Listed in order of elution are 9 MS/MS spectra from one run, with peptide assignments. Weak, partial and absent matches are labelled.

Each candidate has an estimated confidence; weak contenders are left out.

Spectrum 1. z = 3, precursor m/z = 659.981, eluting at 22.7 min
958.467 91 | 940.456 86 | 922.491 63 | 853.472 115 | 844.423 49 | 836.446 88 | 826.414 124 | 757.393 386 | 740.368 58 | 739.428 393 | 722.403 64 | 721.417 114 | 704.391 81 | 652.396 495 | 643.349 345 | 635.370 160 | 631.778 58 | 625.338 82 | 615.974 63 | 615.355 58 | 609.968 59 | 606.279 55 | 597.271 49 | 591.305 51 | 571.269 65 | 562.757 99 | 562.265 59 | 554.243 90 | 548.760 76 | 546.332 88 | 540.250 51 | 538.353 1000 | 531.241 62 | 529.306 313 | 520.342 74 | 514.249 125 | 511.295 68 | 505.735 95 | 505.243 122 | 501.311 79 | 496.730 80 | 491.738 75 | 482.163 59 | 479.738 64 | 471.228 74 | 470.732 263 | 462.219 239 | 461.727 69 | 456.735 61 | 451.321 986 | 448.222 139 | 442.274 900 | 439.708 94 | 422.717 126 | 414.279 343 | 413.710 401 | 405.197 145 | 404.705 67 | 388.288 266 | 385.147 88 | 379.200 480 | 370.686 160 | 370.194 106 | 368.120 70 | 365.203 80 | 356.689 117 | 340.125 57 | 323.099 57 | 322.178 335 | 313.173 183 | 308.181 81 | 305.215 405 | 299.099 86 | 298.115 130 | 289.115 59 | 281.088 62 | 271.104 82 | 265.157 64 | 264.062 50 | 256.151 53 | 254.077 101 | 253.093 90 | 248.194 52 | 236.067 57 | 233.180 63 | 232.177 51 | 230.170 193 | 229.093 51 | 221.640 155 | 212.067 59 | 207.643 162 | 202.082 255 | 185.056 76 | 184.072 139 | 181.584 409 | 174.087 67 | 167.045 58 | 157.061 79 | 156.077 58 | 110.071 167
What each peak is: {"110.071": "immonium H", "174.087": "int. SN-CO", "184.072": "int. SN-H2O", "202.082": "int. SN", "221.640": "b1++", "229.093": "int. NN", "256.151": "b2-H2O++", "265.157": "b2++", "271.104": "int. SNS-H2O", "289.115": "int. SNS", "305.215": "tag ion", "313.173": "b3-H2O++", "322.178": "b3++", "370.194": "b4-H2O++", "370.686": "b4-NH3++", "379.200": "b4++", "413.710": "b5-H2O++", "414.279": "a1", "422.717": "b5++", "442.274": "b1", "451.321": "y1", "470.732": "b6-H2O++", "471.228": "b6-NH3++", "479.738": "b6++", "501.311": "a2", "511.295": "b2-H2O", "514.249": "b7-H3PO4++", "520.342": "y2-H2O", "529.306": "b2", "538.353": "y2", "571.269": "b8-H3PO4++", "615.355": "a3", "625.338": "b3-H2O", "635.370": "y3-NH3", "643.349": "b3", "652.396": "y3", "721.417": "y4-H2O", "722.403": "y4-NH3", "739.428": "y4", "740.368": "b4-NH3", "757.393": "b4", "826.414": "b5-H2O", "836.446": "y5-NH3", "844.423": "b5", "853.472": "y5", "922.491": "y6-H3PO4", "940.456": "b6-H2O", "958.467": "b6"}
Matches: {"[TMTpro]-HSNNSNS[Phospho]NSNSK[TMTpro]": "98%"}

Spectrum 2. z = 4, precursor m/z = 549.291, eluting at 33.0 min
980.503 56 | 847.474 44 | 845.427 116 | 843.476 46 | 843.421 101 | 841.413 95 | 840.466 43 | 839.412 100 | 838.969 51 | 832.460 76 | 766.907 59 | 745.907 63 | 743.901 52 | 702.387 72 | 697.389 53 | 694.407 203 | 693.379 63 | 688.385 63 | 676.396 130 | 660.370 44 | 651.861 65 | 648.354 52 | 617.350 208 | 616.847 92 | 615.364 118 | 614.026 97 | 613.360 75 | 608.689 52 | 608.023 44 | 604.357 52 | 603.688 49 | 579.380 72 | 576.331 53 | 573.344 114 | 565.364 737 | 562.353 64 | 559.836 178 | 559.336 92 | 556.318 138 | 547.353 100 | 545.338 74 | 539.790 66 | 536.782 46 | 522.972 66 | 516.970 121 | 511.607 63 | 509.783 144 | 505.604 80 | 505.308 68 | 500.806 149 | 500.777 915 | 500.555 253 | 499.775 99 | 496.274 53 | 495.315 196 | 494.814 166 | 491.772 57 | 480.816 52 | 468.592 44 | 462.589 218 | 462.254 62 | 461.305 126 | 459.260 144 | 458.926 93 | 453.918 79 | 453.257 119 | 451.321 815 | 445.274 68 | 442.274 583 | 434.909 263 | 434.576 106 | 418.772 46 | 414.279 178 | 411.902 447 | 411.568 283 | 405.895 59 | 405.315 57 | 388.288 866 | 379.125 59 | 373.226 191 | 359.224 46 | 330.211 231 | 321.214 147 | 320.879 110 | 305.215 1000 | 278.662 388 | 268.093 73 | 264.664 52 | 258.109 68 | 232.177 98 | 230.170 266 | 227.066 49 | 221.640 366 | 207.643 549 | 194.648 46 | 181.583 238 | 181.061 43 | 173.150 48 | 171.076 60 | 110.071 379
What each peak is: {"110.071": "immonium H", "221.640": "b1++", "278.662": "b2++", "305.215": "tag ion", "330.211": "b3+++", "373.226": "b4+++", "411.568": "b5+++", "414.279": "a1", "442.274": "b1", "451.321": "y1", "494.814": "b3++", "495.315": "b3++ 13C", "547.353": "y2-H2O", "556.318": "b2", "559.336": "b4++", "565.364": "y2", "616.847": "b5++", "676.396": "y3-H2O", "694.407": "y3"}
Matches: {"[TMTpro]-HNK[TMTpro]EDS[Phospho]TENK[TMTpro]": "55%", "[TMTpro]-HNK[TMTpro]EDST[Phospho]ENK[TMTpro]": "45%"}

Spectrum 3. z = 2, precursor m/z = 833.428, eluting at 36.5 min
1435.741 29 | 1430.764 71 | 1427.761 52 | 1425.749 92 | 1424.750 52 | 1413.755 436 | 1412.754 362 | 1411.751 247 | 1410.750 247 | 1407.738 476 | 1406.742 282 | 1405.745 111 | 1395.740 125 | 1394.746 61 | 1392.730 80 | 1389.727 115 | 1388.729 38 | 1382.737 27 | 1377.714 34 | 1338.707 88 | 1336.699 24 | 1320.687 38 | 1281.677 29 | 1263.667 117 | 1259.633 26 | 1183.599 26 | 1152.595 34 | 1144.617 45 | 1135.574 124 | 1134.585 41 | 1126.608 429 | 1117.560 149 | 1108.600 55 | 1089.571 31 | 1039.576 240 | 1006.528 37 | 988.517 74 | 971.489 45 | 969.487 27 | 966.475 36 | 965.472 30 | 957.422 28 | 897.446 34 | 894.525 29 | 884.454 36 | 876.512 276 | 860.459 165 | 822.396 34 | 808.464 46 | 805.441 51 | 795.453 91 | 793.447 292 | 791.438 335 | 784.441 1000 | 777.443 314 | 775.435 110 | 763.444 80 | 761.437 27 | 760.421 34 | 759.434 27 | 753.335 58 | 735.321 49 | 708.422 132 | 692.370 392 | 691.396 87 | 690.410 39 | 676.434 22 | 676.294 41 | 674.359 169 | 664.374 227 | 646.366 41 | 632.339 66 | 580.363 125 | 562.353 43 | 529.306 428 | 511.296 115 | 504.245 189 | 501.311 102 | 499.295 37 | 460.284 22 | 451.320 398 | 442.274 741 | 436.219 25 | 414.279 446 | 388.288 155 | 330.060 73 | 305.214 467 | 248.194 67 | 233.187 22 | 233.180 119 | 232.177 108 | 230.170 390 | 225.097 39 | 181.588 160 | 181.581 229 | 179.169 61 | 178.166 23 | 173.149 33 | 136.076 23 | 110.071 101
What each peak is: {"110.071": "immonium H", "136.076": "immonium Y", "305.214": "tag ion", "414.279": "a1", "442.274": "b1", "451.320": "y1", "501.311": "a2", "511.296": "b2-H2O", "529.306": "b2", "562.353": "y2-H2O", "580.363": "y2", "664.374": "a3", "674.359": "b3-H2O", "690.410": "y3-H2O", "691.396": "y3-NH3", "692.370": "b3", "708.422": "y3", "763.444": "a4", "777.443": "y4-H3PO4", "784.441": "prec-H3PO4++", "791.438": "b4", "860.459": "b5-H3PO4", "876.512": "y5-H3PO4", "988.517": "b6-H3PO4", "1039.576": "y6-H3PO4", "1117.560": "b7-H3PO4", "1126.608": "y7-H3PO4"}
Matches: {"[TMTpro]-HSYVS[Phospho]QEK[TMTpro]": "99%"}

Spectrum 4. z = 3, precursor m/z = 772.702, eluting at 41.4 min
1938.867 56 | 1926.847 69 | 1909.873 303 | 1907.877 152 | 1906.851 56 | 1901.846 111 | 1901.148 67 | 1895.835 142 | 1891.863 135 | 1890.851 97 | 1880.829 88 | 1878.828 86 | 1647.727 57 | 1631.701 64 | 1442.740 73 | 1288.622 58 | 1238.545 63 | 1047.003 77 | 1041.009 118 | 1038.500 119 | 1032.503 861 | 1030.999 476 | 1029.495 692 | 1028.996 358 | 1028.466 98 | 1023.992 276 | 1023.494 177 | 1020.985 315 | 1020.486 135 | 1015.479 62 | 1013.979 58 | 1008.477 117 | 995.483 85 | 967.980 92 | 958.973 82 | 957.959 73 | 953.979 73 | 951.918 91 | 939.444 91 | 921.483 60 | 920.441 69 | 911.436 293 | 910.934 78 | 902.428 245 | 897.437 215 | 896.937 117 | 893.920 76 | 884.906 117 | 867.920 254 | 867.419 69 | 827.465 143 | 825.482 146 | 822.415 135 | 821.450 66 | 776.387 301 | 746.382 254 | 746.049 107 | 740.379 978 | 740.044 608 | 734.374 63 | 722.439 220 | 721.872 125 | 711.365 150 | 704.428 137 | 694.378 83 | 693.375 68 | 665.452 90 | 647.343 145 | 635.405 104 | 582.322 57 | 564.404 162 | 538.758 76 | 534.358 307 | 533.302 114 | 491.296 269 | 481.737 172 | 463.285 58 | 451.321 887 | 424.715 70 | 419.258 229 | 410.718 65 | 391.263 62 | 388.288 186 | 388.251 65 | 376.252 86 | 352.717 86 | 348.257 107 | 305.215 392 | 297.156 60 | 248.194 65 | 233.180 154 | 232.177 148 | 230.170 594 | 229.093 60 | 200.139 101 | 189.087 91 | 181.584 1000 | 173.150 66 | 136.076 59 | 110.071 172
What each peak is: {"136.076": "immonium Y", "305.215": "tag ion", "391.263": "a1", "419.258": "b1", "451.321": "y1", "491.296": "y5++", "533.302": "b2", "564.404": "y2", "647.343": "b3", "665.452": "y3", "721.872": "y9-H3PO4++", "740.044": "prec-H3PO4+++", "740.379": "prec-H3PO4+++ 13C", "776.387": "b4", "825.482": "y4", "939.444": "b5", "1008.477": "b6-H3PO4", "1442.740": "y9-H3PO4", "1880.829": "y12-NH3"}
Matches: {"[TMTpro]-NNNEYS[Phospho]NDRC[Carbamidomethyl]TLK[TMTpro]": "99%"}

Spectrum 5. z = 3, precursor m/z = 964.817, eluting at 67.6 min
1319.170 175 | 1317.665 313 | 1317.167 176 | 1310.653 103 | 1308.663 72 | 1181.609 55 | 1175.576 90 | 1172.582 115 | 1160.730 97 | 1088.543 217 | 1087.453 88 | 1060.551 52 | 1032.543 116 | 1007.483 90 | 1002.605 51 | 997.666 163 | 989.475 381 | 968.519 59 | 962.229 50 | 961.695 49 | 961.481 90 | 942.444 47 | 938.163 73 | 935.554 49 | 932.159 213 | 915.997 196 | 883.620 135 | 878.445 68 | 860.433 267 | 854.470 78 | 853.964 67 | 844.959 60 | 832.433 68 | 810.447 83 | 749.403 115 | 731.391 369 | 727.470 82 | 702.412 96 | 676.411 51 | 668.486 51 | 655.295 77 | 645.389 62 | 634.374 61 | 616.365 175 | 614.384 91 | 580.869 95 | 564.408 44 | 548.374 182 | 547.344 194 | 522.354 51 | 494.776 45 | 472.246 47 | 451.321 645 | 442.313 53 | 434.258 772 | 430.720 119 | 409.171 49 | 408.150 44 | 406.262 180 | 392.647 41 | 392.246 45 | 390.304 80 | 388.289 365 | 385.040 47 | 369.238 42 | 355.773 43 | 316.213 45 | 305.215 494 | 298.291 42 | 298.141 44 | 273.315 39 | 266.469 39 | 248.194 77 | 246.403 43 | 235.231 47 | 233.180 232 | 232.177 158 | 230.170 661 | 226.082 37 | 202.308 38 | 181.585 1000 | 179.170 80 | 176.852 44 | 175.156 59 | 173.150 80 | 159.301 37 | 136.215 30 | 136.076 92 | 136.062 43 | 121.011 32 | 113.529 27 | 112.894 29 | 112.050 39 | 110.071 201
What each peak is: {"136.076": "immonium Y", "305.215": "tag ion", "406.262": "a1", "434.258": "b1", "442.313": "y2++", "451.321": "y1", "547.344": "b2", "580.869": "y4++", "616.365": "b3-H3PO4", "645.389": "y5++", "702.412": "y6++", "731.391": "b4-H3PO4", "810.447": "y8++", "844.959": "y9-H2O++", "853.964": "y9++", "854.470": "y9++ 13C", "860.433": "b5-H3PO4", "883.620": "y2", "932.159": "prec-H3PO4+++", "989.475": "b6-H3PO4", "997.666": "y3", "1032.543": "y12++", "1087.453": "b6", "1088.543": "b7-H3PO4", "1160.730": "y4", "1172.582": "b15-H3PO4++", "1175.576": "b8-H3PO4"}
Matches: {"[TMTpro]-ELS[Phospho]DEEVSSENEYNK[TMTpro]K[TMTpro]": "75%", "[TMTpro]-ELSDEEVS[Phospho]SENEYNK[TMTpro]K[TMTpro]": "20%"}

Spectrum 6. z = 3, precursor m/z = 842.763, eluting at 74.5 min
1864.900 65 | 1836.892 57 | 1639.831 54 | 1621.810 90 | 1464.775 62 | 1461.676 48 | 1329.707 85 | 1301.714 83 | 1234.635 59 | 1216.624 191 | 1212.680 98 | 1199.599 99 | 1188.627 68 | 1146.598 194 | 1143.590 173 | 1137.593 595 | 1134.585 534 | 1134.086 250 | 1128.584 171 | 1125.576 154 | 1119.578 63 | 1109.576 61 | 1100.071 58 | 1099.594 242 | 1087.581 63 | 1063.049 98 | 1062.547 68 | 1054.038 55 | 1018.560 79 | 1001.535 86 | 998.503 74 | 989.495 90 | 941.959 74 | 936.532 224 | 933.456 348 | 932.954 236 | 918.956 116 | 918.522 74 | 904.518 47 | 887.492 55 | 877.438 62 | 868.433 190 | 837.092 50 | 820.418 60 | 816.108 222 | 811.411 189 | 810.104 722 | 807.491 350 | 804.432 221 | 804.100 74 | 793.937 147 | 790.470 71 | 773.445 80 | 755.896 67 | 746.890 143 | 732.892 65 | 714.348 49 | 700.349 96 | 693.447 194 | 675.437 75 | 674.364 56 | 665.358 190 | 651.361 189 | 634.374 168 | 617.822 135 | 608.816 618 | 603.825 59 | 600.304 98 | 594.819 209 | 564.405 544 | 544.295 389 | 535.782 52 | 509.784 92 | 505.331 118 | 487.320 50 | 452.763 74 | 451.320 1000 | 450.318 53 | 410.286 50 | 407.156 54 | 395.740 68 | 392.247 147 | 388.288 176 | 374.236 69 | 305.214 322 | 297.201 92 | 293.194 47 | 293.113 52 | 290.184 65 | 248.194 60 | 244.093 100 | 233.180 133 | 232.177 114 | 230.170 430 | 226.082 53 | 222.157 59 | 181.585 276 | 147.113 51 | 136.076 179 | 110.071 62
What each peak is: {"136.076": "immonium Y", "226.082": "int. EN-H2O", "244.093": "int. EN", "293.113": "int. YE", "305.214": "tag ion", "392.247": "b1", "395.740": "b4++", "407.156": "int. YEN", "451.320": "y1", "452.763": "b5++", "487.320": "b2-H2O", "505.331": "b2", "509.784": "b6++", "544.295": "b7-H3PO4++", "564.405": "y2", "608.816": "b8-H3PO4++", "634.374": "b3", "665.358": "b9-H3PO4++", "675.437": "y3-H2O", "693.447": "y3", "714.348": "b9++", "746.890": "b10-H3PO4++", "773.445": "b4-NH3", "790.470": "b4", "807.491": "y4", "810.104": "prec-H3PO4+++", "811.411": "b11-H3PO4++", "837.092": "prec-NH3+++", "868.433": "b12-H3PO4++", "887.492": "b5-NH3", "904.518": "b5", "918.522": "y5-H2O", "932.954": "b13-H3PO4++", "933.456": "b13-H3PO4++ 13C", "936.532": "y5", "989.495": "b14-H3PO4++", "1001.535": "b6-NH3", "1018.560": "b6", "1087.581": "b7-H3PO4", "1099.594": "y6", "1212.680": "y7", "1216.624": "b8-H3PO4", "1329.707": "b9-H3PO4", "1621.810": "b11-H3PO4", "1864.900": "b13-H3PO4"}
Matches: {"[TMTpro]-SLERNNS[Phospho]EIYENELK[TMTpro]": "99%"}

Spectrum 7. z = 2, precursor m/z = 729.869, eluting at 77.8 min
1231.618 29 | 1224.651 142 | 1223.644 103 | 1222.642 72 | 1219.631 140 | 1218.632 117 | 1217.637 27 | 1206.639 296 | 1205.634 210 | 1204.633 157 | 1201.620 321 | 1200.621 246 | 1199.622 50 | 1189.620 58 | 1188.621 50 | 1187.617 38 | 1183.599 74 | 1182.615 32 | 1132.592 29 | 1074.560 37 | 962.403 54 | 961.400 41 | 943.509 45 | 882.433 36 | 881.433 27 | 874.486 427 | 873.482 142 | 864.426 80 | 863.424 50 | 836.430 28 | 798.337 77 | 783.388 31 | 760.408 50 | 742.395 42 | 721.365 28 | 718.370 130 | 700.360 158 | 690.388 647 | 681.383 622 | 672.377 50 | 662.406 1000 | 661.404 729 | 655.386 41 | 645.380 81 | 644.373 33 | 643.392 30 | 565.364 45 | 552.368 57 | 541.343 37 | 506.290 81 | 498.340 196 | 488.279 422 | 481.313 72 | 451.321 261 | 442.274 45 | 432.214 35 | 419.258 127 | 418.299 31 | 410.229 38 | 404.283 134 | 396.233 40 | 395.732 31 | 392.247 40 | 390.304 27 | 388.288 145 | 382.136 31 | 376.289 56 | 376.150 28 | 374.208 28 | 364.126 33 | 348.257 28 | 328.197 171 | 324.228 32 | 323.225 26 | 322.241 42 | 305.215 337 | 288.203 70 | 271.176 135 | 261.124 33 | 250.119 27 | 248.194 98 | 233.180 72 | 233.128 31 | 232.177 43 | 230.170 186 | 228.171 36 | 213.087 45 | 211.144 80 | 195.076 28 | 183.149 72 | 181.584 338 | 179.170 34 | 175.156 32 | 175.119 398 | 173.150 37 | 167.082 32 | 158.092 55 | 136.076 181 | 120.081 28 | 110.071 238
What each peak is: {"136.076": "immonium Y", "158.092": "y1-NH3", "175.119": "y1", "271.176": "y2-NH3", "288.203": "y2", "305.215": "tag ion", "324.228": "int. PIL", "374.208": "int. YPI", "376.150": "int. PDY", "419.258": "b1", "481.313": "y4-NH3", "488.279": "b2-H3PO4", "498.340": "y4", "644.373": "y5-NH3", "661.404": "y5", "700.360": "b4-H3PO4", "798.337": "b4", "863.424": "b5-H3PO4", "873.482": "y7", "961.400": "b5"}
Matches: {"[TMTpro]-NS[Phospho]PDYPILR": "99%"}

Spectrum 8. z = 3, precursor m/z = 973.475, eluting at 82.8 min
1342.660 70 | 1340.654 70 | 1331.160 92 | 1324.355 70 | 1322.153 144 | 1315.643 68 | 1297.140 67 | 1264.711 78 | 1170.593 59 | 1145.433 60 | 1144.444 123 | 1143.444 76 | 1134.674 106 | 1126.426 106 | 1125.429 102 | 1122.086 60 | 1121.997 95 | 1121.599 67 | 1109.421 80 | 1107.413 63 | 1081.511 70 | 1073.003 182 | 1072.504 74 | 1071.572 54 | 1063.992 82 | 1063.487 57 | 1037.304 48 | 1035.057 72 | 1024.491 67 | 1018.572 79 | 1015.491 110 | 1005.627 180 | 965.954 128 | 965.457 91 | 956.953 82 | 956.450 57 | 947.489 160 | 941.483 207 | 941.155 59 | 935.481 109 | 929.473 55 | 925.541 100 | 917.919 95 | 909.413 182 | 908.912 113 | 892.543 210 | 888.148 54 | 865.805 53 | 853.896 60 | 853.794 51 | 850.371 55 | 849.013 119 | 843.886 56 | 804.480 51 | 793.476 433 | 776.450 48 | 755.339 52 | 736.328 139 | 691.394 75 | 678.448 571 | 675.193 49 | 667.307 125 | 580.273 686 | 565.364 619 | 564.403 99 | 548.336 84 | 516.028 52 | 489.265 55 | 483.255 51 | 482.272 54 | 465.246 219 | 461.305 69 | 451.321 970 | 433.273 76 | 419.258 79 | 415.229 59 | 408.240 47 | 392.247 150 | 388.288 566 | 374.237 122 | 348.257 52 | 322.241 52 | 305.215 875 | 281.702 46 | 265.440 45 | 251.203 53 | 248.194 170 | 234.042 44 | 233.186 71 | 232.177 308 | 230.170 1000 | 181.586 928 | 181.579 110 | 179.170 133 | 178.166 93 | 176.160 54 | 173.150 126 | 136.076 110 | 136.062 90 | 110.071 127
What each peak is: {"305.215": "tag ion", "451.321": "y1", "465.246": "b1", "548.336": "y2-NH3", "565.364": "y2", "580.273": "b2", "667.307": "b3", "678.448": "y3", "691.394": "int. K[TMTpro]EE", "736.328": "b4-H3PO4", "776.450": "y4-NH3", "793.476": "y4", "804.480": "int. K[TMTpro]EEL", "843.886": "b9-H3PO4++", "850.371": "b5-H3PO4", "892.543": "y5", "1005.627": "y6", "1063.487": "b12++", "1063.992": "b12++ 13C", "1125.429": "b7-H3PO4", "1126.426": "b7-H3PO4 13C", "1134.674": "y7"}
Matches: {"[TMTpro]-C[Carbamidomethyl]DSS[Phospho]NC[Carbamidomethyl]DK[TMTpro]EELVDINK[TMTpro]": "98%"}

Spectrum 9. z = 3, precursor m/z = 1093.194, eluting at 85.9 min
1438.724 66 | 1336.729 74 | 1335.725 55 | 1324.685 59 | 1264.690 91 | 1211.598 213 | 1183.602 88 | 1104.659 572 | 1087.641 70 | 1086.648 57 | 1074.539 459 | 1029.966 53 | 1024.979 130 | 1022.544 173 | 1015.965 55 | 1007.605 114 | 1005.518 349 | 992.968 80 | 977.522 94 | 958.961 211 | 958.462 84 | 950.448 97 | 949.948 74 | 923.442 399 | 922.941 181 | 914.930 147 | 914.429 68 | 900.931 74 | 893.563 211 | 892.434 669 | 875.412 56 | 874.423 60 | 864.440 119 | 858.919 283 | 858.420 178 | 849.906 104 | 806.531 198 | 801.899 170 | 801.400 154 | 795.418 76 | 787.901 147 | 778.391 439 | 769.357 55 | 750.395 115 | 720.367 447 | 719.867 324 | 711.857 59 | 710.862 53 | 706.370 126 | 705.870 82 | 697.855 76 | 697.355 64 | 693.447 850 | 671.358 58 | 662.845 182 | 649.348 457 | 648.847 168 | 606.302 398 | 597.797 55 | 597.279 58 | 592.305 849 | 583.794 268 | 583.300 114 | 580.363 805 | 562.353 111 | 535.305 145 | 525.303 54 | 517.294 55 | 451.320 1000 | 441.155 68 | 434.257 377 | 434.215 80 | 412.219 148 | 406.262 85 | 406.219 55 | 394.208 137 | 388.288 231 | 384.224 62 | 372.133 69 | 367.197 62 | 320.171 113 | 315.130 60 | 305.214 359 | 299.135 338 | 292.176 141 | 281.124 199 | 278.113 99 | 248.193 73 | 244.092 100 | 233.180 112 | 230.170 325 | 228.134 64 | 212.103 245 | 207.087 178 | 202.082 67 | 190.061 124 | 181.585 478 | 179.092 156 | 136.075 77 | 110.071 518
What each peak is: {"110.071": "immonium H", "136.075": "immonium Y", "202.082": "int. NS", "212.103": "int. PN", "228.134": "int. NI", "244.092": "int. NE", "278.113": "int. NY", "281.124": "int. PNS-H2O", "299.135": "int. PNS", "305.214": "tag ion", "315.130": "int. NEA", "372.133": "int. C[Carbamidomethyl]PN", "406.262": "a1", "412.219": "int. PNSI", "434.257": "b1", "451.320": "y1", "517.294": "b2-H2O", "525.303": "int. PNSII", "535.305": "b2", "562.353": "y2-H2O", "580.363": "y2", "606.302": "b8-H3PO4++", "649.348": "b3", "662.845": "b9-H3PO4++", "693.447": "y3", "719.867": "b10-H3PO4++", "720.367": "b10-H3PO4++ 13C", "750.395": "a4", "778.391": "b4", "801.400": "b11-H3PO4++", "801.899": "b11-H3PO4++ 13C", "806.531": "y4", "858.420": "b12-H3PO4++", "858.919": "b12-H3PO4++ 13C", "864.440": "a5", "874.423": "b5-H2O", "875.412": "b5-NH3", "892.434": "b5", "893.563": "y5", "922.941": "b13-H3PO4++", "958.462": "b14-H3PO4++", "977.522": "a6", "1005.518": "b6", "1007.605": "y6", "1074.539": "b7-H3PO4", "1086.648": "y7-H2O", "1087.641": "y7-NH3", "1104.659": "y7", "1211.598": "b8-H3PO4", "1264.690": "y8", "1324.685": "b9-H3PO4", "1335.725": "y9", "1336.729": "y9 13C", "1438.724": "b10-H3PO4"}
Matches: {"[TMTpro]-ETNENIS[Phospho]HLNYNEAC[Carbamidomethyl]PNSIIEK[TMTpro]": "99%"}

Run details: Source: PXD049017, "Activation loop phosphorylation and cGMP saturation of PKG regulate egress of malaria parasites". The material is from Plasmodium falciparum 3D7. Protein digestion was performed with trypsin. Measured on Orbitrap Eclipse (HCD).